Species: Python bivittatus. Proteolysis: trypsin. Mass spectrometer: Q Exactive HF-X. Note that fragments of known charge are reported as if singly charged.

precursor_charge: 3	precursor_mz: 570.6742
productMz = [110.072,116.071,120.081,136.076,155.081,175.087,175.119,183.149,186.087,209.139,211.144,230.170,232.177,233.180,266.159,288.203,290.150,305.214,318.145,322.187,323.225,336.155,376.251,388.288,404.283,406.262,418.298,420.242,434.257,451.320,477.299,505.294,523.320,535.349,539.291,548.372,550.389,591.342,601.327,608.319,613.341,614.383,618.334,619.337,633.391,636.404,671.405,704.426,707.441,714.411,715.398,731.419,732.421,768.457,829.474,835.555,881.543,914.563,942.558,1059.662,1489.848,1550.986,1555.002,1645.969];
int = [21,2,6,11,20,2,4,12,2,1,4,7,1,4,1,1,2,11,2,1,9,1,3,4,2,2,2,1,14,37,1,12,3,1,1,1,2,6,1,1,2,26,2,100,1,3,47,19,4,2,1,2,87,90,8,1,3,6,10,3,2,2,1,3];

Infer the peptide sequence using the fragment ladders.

The precursor ion (m/z 570.6742, charge 3+) has a neutral mass of 1709.001 Da.

y ladder, read from the C-terminal end, beginning with water plus a proton (19.018):
y1 451.320: +432.302 = K(+304.21)
y2 614.383: +163.063 = Y
y3 671.405: +57.022 = G
y4 768.457: +97.052 = P
y5 881.543: +113.086 = L/I
Gap from the last y ion to MH+: 828.47 = a stretch that the mass alone does not identify

With a proton (1.007) as the starting point, the b ladder from the N-terminus reads:
b1 434.257: +433.250 = E with the terminal +304.21
b2 505.294: +71.037 = A
b3 619.337: +114.043 = N
b4 732.421: +113.084 = L/I
b5 829.474: +97.053 = P
b6 942.558: +113.084 = L/I

The peptide in the match is (tmtpro)-EANLPLPGYK(tmtpro), at 1709.001 Da by calculation. The steps do not tell L from I, so the letters chosen there are not shown by the ladders.

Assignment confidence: firm
Assigned peaks: {"imm Y": 136.08, "internal PG": 155.08, "internal LP-CO": 183.15, "internal AN": 186.09, "internal LP": 211.14, "tag ion": 305.21, "internal PGY": 318.15, "a1": 406.26, "b1": 434.26, "y1": 451.32, "a2": 477.30, "b2": 505.29, "a3": 591.34, "b3-H2O": 601.33, "y2": 614.38, "b3": 619.34, "y3": 671.41, "a4": 704.43, "b4-H2O": 714.41, "b4-NH3": 715.40, "b4": 732.42, "y4": 768.46, "b5": 829.47, "y5": 881.54, "a6": 914.56, "b6": 942.56}